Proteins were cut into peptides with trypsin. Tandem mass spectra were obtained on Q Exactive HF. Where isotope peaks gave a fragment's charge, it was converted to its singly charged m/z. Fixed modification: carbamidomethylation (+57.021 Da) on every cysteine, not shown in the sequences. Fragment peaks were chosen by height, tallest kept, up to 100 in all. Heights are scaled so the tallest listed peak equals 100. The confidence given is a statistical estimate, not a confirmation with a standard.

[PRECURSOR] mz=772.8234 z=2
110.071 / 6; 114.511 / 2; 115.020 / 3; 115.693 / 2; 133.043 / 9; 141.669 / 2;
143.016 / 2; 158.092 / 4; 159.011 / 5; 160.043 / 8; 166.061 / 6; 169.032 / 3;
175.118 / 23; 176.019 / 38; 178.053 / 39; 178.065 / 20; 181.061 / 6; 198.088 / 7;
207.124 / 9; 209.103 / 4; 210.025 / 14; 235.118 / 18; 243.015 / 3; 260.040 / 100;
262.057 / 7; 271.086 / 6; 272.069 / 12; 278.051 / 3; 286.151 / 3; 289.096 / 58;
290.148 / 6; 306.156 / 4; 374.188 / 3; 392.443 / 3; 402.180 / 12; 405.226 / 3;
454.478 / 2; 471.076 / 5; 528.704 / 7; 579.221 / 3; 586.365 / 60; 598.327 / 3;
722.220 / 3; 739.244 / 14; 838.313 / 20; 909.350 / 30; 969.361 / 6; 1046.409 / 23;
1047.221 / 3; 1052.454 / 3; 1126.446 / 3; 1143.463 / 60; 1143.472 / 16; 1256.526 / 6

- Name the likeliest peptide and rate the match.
  CQLPHAVCCEDR (99%)

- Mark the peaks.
  y1 175.118, y2 290.148, y4 579.221, y5 739.244, y6 838.313, y7 909.350, y8 1046.409, y9 1143.463, b2 289.096, b3 402.180, b9 1126.446, y1-NH3 158.092, y5-NH3 722.220, b2-H2O 271.086, b2-NH3 272.069, a1 133.043, a3 374.188, int(PH-CO) 207.124, int(HA) 209.103, int(PH) 235.118, int(PHA) 306.156, int(PHAV) 405.226, imm H 110.071